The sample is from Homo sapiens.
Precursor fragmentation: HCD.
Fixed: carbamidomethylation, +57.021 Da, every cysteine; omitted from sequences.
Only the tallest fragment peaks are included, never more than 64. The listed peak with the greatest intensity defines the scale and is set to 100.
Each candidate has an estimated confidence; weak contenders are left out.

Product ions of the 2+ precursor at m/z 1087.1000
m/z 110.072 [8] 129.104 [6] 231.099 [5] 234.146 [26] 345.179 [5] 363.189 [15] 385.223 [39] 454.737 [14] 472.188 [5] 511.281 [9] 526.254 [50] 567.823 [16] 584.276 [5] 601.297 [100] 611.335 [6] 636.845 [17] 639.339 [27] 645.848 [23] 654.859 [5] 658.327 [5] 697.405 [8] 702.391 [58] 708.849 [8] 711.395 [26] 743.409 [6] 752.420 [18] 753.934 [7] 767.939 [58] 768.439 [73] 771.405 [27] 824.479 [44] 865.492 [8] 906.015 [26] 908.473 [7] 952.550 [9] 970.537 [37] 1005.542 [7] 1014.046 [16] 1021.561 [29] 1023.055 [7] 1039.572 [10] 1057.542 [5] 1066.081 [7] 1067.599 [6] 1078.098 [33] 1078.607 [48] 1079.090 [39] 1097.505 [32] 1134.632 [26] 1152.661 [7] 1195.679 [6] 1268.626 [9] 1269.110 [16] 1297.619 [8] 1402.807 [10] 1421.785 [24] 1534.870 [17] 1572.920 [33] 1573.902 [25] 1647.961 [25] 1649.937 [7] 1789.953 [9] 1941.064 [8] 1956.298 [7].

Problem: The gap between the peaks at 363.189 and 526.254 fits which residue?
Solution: The gap comes to 163.065. The residue that fits is tyrosine (Y), residue mass 163.063.

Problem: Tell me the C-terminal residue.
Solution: It is lysine (K).

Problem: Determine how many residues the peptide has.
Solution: Residues: 19.

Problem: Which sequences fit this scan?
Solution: RLDTDGIHLLSSLLLYESK
Confidence in the match: high, 99%

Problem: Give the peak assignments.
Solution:
110.072: imm H
129.104: y1-H2O
234.146: y2
345.179: y3-H2O
363.189: y3
385.223: b3
511.281: b9²⁺
526.254: y4
567.823: b10²⁺
584.276: b5-NH3
601.297: b5
611.335: b11²⁺
639.339: y5
645.848: b12-H2O²⁺
654.859: b12²⁺
658.327: b6
702.391: b13-H2O²⁺
711.395: b13²⁺
743.409: a7
752.420: y6
767.939: b14²⁺
768.439: b14²⁺ 13C
771.405: b7
824.479: b15²⁺
906.015: b16²⁺
908.473: b8
952.550: y8
970.537: b17²⁺
1005.542: b18-NH3²⁺
1014.046: b18²⁺
1021.561: b9
1039.572: y9
1078.098: precursor-H2O²⁺
1078.607: precursor-NH3²⁺
1134.632: b10
1152.661: y10
1402.807: y12
1421.785: b13
1534.870: b14
1572.920: y14
1647.961: b15

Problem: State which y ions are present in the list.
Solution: y2, y3, y4, y5, y6, y8, y9, y10, y12 and y14.

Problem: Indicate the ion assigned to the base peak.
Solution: The peak at m/z 601.297 is assigned to b5, which represents the first 5 residues (RLDTD), charge 1+.

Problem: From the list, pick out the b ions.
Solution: b3, b5, b6, b7, b8, b9, b10, b11, b12, b13, b14, b15, b16, b17 and b18.